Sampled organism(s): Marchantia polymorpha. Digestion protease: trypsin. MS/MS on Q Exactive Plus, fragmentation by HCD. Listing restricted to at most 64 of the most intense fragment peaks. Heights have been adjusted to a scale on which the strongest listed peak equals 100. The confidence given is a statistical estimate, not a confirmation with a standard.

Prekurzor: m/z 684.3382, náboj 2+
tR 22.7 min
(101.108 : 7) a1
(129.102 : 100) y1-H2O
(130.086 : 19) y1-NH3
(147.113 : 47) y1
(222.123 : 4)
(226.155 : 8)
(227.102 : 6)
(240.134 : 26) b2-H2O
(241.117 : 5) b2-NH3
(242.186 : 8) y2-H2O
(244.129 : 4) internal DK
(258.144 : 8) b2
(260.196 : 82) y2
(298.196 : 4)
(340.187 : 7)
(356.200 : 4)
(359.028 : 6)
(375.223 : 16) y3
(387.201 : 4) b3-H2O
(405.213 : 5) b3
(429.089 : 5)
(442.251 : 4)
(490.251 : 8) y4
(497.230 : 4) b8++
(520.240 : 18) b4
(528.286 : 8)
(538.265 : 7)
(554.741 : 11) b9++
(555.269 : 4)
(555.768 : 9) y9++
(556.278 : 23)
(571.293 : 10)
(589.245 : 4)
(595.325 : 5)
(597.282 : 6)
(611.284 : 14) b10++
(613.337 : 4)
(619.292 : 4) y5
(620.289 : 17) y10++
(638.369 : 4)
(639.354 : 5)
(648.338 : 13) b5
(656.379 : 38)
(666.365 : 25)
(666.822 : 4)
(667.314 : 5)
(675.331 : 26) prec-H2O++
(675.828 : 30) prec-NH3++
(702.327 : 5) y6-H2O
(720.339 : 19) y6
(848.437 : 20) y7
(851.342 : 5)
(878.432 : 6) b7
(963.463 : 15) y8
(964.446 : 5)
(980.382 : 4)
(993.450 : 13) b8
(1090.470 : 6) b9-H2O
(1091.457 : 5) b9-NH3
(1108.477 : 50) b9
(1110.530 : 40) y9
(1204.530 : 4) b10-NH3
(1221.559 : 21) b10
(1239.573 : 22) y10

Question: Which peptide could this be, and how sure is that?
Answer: KEFDKTEDDLK
P(correct): 0.99